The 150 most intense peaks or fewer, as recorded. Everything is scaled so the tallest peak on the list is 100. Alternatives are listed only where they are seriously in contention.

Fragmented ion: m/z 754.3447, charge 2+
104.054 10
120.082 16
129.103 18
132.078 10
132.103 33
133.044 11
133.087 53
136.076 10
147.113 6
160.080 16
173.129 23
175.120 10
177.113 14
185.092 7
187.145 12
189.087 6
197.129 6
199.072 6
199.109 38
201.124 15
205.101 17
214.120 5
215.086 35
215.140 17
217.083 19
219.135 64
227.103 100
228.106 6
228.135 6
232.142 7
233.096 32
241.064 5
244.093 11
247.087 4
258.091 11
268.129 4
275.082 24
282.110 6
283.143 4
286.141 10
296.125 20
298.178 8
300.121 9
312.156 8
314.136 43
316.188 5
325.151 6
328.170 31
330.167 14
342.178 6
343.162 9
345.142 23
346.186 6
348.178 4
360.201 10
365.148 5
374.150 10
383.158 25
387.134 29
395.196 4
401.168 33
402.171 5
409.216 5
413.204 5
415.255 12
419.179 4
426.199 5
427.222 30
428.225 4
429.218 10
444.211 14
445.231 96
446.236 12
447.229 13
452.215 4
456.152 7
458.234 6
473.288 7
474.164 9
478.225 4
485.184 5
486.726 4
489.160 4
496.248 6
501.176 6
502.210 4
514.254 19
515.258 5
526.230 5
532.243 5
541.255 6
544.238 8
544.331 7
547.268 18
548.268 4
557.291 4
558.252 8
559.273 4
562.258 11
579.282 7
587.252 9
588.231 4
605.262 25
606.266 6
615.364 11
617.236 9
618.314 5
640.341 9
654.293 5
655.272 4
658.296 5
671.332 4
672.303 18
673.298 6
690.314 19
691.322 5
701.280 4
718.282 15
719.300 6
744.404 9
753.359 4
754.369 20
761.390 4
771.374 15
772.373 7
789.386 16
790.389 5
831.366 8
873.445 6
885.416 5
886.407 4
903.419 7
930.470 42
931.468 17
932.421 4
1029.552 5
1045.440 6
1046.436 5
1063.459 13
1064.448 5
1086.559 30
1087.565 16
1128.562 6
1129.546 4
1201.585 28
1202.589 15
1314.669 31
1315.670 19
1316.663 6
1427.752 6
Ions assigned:
mz,ion
132.103,y1
219.135,y2
348.178,y3
445.231,y4
605.262,y5
719.300,y6
233.096,b2
447.229,b4
562.258,b5
690.314,b6
789.386,b7
903.419,b8
1063.459,b9
201.124,y2-H2O
330.167,y3-H2O
427.222,y4-H2O
587.252,y5-H2O
215.086,b2-H2O
328.170,b3-H2O
429.218,b4-H2O
672.303,b6-H2O
771.374,b7-H2O
885.416,b8-H2O
886.407,b8-NH3
1045.440,b9-H2O
205.101,a2
761.390,a7
296.125,internal PES-H2O
298.178,internal TIT-H2O
314.136,internal PES
316.188,internal TIT
342.178,internal QVN
343.162,internal DQV
345.142,internal TDQ
374.150,internal VNC[Carbamidomethyl]
387.134,internal C[Carbamidomethyl]PE
444.211,internal TDQV
474.164,internal C[Carbamidomethyl]PES
501.176,internal NC[Carbamidomethyl]PE
502.210,internal QVNC[Carbamidomethyl]
104.054,M immonium
133.044,C(cam) immonium
428.225,y4-H2O iso1
446.236,y4 iso1
606.266,y5 iso1
691.322,b6 iso1
772.373,b7-H2O iso1
790.389,b7 iso1
1046.436,b9-H2O iso1
Peptide candidates:
1. MTITDQVNC[Carbamidomethyl]PESL	99%
Formula: C61H102N16O24S2; Explained intensity: 41%; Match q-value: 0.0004; Source protein: Apolipoprotein D (APOD, A0A452RAE8); Protein positions: 177-189; Precursor neutral mass: 1506.675 Da

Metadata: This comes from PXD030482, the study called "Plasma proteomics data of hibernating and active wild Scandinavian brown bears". Sampled organism(s): Ursus arctos arctos. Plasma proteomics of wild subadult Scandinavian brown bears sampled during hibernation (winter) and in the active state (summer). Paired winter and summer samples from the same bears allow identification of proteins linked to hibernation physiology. Experimental condition: material: blood plasma (EDTA); extract: 50K MWCO filter permeate. Protease: trypsin. The peptide ions were fragmented by HCD; the mass spectrometer was Q Exactive HF.